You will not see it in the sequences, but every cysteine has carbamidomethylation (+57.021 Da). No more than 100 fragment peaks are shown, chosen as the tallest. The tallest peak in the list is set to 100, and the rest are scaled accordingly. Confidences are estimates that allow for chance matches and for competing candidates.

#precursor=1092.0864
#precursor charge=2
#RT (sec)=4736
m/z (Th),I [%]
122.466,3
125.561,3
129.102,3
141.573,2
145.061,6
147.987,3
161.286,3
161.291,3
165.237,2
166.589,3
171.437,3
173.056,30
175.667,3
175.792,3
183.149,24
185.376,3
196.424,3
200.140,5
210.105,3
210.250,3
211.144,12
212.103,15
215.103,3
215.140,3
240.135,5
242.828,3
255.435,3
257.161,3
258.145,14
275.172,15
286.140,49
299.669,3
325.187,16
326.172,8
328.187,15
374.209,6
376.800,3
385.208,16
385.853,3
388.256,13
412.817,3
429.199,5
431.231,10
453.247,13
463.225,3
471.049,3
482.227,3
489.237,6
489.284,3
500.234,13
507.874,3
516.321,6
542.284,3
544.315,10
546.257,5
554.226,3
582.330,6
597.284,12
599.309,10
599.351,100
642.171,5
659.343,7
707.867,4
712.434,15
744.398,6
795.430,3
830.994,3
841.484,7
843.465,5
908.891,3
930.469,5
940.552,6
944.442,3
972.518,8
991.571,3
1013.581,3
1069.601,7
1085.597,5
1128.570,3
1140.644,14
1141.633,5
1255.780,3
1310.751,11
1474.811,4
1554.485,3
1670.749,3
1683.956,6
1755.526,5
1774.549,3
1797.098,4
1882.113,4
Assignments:
275.172	y2
388.256	y3
599.351	y5
712.434	y6
841.484	y7
940.552	y8
1069.601	y9
1140.644	y10
1310.751	y12
1683.956	y15
173.056	b1
286.140	b2
385.208	b3
500.234	b4
597.284	b5
930.469	b8
129.102	y1-H2O
257.161	y2-H2O
582.330	y5-NH3
482.227	b4-H2O
145.061	a1
258.145	a2
183.149	internal PL-CO
211.144	internal PL
212.103	internal PN
215.103	internal VD
325.187	internal IPN
326.172	internal DPL
328.187	internal IVD
374.209	internal PLY
429.199	internal AEVE
431.231	internal PLYG
453.247	internal PNIQ
489.237	internal DPLY
544.315	internal PLYGI
Rank 1: (+43.01)-EIVDPLYGIAEVEIPNIQK (99%)
Theoretical neutral mass: 2182.1522 Da
Precursor mass error: +2.8 ppm
Bonds covered: 15 of 18
Residues whose order the peaks leave open: L6-Y7, P15-N16, Q18-K19

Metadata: Sample origin: Homo sapiens. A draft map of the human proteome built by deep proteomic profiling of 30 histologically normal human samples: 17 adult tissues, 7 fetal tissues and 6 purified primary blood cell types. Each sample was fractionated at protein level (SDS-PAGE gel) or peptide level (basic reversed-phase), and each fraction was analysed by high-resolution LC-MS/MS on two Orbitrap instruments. Sample details: clinical group: histologically normal; time: adult; material: monocytes; extract: basic reversed-phase peptide fractionation; method: basic reversed-phase fractionation, LTQ Orbitrap Elite; fraction: 15. The protein sample was treated with trypsin for digestion. The experiment used HCD for fragmentation.